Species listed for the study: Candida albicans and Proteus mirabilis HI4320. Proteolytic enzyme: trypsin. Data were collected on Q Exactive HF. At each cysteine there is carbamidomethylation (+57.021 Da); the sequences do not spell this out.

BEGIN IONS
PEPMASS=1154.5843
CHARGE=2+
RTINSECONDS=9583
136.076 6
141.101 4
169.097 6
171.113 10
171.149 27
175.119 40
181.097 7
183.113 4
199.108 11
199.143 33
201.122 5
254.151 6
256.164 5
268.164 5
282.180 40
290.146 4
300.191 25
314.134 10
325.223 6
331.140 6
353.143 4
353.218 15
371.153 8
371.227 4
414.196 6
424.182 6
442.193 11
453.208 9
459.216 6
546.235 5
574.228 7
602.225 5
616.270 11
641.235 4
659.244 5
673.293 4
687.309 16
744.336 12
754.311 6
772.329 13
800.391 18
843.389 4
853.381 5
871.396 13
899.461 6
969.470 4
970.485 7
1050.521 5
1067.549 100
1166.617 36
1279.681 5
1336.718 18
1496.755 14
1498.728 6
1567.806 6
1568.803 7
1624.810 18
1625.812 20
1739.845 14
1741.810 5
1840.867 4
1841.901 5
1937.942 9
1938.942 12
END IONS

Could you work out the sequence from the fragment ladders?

At charge 2+, a precursor m/z of 1154.5843 gives a neutral mass of 2307.154 Da.

y ladder, starting at 19.018 for water plus a proton, read from the C-terminus:
y1 175.119: +156.101 = R
y2 290.146: +115.027 = D
y3 453.208: +163.062 = Y
y4 616.270: +163.062 = Y
y5 687.309: +71.039 = A
y6 800.391: +113.082 = L/I
y7 899.461: +99.070 = V
y8 970.485: +71.024 = A
y9 1067.549: +97.064 = P
y10 1166.617: +99.068 = V
y12 1336.718: +170.101 = a mass that would fit A + V, or G + L/I
y13 1496.755: +160.037 = C(+57.02)
y14 1567.806: +71.051 = A
y15 1624.810: +57.004 = G
y16 1739.845: +115.035 = a mass that would fit D
y18 1937.942: +198.097 = a mass that would fit P + T
Delta (MH+ - last y): 370.22 = a gap that this step does not resolve

b ladder, read from the N-terminal end, beginning with a proton (1.007):
b2 199.143: +198.136 = a mass that would fit V + V
b3 300.191: +101.048 = T
b4 371.227: +71.036 = A

The steps fix (198.136 Da)TA(198.097 Da)(115.035 Da)GAC(170.101 Da)VPAVLAYYDR, where a mass stands for residues that they leave open. Read L as L or I.

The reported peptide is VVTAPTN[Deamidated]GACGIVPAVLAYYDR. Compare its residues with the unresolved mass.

198.136 = VV (calculated 198.137)
198.097 = PT (calculated 198.100)
115.035 = N[Deamidated] (calculated 115.027)
170.101 = GI (calculated 170.106)
Calculated mass 2307.157 Da; observed 2307.154 Da.

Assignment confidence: very strong, 99%
Assignments: y9 = 1067.549; b3-H2O = 282.180; y1 = 175.119; y10 = 1166.617; b2 = 199.143; a2 = 171.149; b3 = 300.191; y15 13C = 1625.812; y15 = 1624.810; y6 = 800.391; y12 = 1336.718; y5 = 687.309; b4-H2O = 353.218; y16 = 1739.845; y13 = 1496.755; y18 13C = 1938.942; internal PTN[Deamidated]GA = 442.193; internal PT = 199.108; y4 = 616.270; internal PTN[Deamidated] = 314.134; internal GI = 171.113; y3 = 453.208; y18 = 1937.942; internal PTN[Deamidated]G = 371.153; y14 13C = 1568.803; y8 = 970.485; internal PT-H2O = 181.097; y7 = 899.461; internal AP = 169.097; y14 = 1567.806; Imm-Y = 136.076; internal CGI = 331.140; internal VPA = 268.164; internal PTN[Deamidated]GAC = 602.225; internal VT = 201.122; y9-NH3 = 1050.521; y2 = 290.146; internal VT-H2O = 183.113; y18^2 = 969.470; b4 = 371.227; y17 = 1840.867; internal AP-CO = 141.101